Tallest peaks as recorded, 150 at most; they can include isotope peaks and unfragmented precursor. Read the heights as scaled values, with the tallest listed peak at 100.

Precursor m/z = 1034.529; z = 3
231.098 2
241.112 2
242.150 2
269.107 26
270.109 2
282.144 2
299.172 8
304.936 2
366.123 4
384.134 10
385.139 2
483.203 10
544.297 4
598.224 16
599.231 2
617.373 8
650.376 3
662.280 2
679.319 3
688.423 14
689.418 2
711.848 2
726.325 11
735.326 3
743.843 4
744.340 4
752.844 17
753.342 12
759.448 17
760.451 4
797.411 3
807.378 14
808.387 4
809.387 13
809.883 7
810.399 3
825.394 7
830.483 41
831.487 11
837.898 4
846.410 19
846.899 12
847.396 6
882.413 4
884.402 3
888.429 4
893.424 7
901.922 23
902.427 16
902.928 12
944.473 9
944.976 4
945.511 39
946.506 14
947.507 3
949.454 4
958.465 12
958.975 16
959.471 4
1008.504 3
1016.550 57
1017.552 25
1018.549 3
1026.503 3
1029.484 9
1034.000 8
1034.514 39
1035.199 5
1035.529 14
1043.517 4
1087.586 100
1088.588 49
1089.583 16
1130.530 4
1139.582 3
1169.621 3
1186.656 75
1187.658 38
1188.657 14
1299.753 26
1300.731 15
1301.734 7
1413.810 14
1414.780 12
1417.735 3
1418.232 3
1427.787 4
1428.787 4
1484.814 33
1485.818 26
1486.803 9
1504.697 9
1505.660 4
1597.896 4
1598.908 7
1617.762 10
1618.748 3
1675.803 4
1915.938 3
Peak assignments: 617.373: y5, 759.448: y7 +AA, 830.483: y8 +A, 945.511: y9 +D, 1016.550: y10 +A, 1087.586: y11 +A, 544.297: y11++, 1186.656: y12 +V, 650.376: y13++ +L, 1427.787: y14 +Q, 1484.814: y15 +G, 1597.896: y16 +I, 269.107: b2 +HM, 384.134: b3 +D, 483.203: b4 +V, 598.224: b5 +D, 726.325: b6 +K, 825.394: b7 +V, 882.413: b8 +G, 1029.484: b9 +F, 1130.530: b10 +T, 752.844: b14++, 1617.762: b15 +I, 809.387: b15++, 837.898: b16++ +G, 901.922: b17++ +Q, 1915.938: b18 +L, 958.465: b18++, 1043.517: b20++ +VA, 1169.621: y12-NH3, 366.123: b3-H2O, 807.378: b7-H2O, 679.319: b13-H2O++, 743.843: b14-H2O++, 949.454: b18-H2O++, 241.112: a2, 231.098: internal TE, 242.150: internal QL, 299.172: internal IGQ, 270.109: b2 13C, 385.139: b3 13C, 599.231: b5 13C, 744.340: b14-H2O++ 13C, 753.342: b14++ 13C, 760.451: y7 13C, 808.387: b7-H2O 13C, 809.883: b15++ 13C, 831.487: y8 13C, 902.427: b17++ 13C, 902.928: b17++ 13C2, 946.506: y9 13C, 947.507: y9 13C2, 1017.552: y10 13C, 1018.549: y10 13C2, 1088.588: y11 13C, 1089.583: y11 13C2, 1187.658: y12 13C, 1188.657: y12 13C2, 1428.787: y14 13C, 1485.818: y15 13C, 1598.908: y16 13C
Peptide: HMDVDKVGFTGSTEIGQLVAADAAASNLKR
Reliability: 0.99
Also possible: none close
Chemical formula: C132H217N39O45S | Calculated mass: 3100.5611 Da | Share of listed intensity explained: 75% | Protein: aldehyde dehydrogenase (NAD(+)) (DPMN_103504, A0A9D4HA63) | Protein's organism: Dreissena polymorpha | Residues whose order the peaks leave open: H1-M2, G11-E14, S26-R30

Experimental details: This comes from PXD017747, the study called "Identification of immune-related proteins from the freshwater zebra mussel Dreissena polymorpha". Derived from Dreissena polymorpha. The study looks for immune proteins of the zebra mussel Dreissena polymorpha by exposing pooled hemolymph ex vivo for 4 h to the protozoan Cryptosporidium parvum or to RNA poly I:C (a virus mimic), against unexposed controls. Hemocytes and plasma were analysed separately by label-free shotgun proteomics, with five replicates per condition and compartment. Protease for the digest: trypsin. Spectra were acquired on Q Exactive HF.